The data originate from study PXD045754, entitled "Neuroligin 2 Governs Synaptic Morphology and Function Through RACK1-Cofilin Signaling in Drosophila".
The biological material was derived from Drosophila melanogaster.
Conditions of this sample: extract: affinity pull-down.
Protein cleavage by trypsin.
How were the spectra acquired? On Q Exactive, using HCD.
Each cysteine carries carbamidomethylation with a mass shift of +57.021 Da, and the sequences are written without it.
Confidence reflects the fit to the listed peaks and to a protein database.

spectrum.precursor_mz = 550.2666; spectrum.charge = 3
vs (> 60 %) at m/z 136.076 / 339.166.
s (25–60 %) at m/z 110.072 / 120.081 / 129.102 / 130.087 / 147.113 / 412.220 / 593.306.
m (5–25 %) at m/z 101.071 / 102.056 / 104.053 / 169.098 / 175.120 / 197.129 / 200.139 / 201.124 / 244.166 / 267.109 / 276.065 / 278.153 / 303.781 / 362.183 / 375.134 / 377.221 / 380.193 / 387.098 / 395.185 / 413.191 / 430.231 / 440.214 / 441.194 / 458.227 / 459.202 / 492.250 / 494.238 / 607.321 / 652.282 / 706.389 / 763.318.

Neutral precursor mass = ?
With 1.00728 as the proton mass, (m/z − 1.00728) × 3 = 1647.778 Da.

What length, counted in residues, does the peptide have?
Peptide length = 13 residues.

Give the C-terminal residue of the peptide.
Lysine, i.e. K.

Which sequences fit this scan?
VNIHELYQCDVMK [secure]

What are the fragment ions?
101.071: immonium Q, 102.056: immonium E, 104.053: immonium M, 110.072: immonium H, 129.102: y1-H2O, 130.087: y1-NH3, 136.076: immonium Y, 147.113: y1, 278.153: y2, 362.183: int. IHE-H2O, 375.134: int. CDV, 377.221: y3, 380.193: int. IHE, 492.250: y4, 494.238: int. NIHE, 593.306: b5, 652.282: y5, 706.389: b6, 763.318: y6-NH3